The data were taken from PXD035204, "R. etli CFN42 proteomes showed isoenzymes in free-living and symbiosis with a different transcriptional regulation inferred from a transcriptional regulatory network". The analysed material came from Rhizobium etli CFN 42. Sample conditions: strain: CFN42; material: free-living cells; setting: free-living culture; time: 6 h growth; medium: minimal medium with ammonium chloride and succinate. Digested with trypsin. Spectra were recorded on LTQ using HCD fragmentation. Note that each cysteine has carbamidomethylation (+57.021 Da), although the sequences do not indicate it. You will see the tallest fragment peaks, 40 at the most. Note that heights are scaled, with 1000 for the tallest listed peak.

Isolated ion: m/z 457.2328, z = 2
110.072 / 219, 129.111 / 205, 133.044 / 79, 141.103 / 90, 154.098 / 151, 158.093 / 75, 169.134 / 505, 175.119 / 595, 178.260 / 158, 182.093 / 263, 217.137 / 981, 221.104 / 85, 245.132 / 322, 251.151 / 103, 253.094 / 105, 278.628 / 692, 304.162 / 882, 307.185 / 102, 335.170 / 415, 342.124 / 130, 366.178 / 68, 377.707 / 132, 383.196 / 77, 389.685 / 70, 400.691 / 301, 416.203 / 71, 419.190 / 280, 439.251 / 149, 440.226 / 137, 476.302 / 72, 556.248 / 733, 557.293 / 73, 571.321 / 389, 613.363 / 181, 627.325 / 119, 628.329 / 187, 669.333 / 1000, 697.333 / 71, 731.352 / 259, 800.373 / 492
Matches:
1. IMIHDER: confident, 99%
Formula: C38H64N12O12S | Calculated mass: 912.4487 Da | Mass error: +2.5 ppm | Backbone bonds with an ion: 6 of 6 | Protein match: Hypothetical conserved protein (RHE_PF00106, Q2JZI7) | Position in protein: 339-345 | Species: Rhizobium etli | Observed mass: 912.451 Da | Specificity: one end was not made by the enzyme
Matched peaks:
110.07: Imm-H
158.09: y1-NH3+
175.12: y1+
217.14: a2+
245.13: b2+
251.15: int IH
253.09: int HD
278.63: y4++
304.16: y2+
335.17: y5++
366.18: int IHD
400.69: y6++
419.19: y3+
556.25: y4+
669.33: y5+
800.37: y6+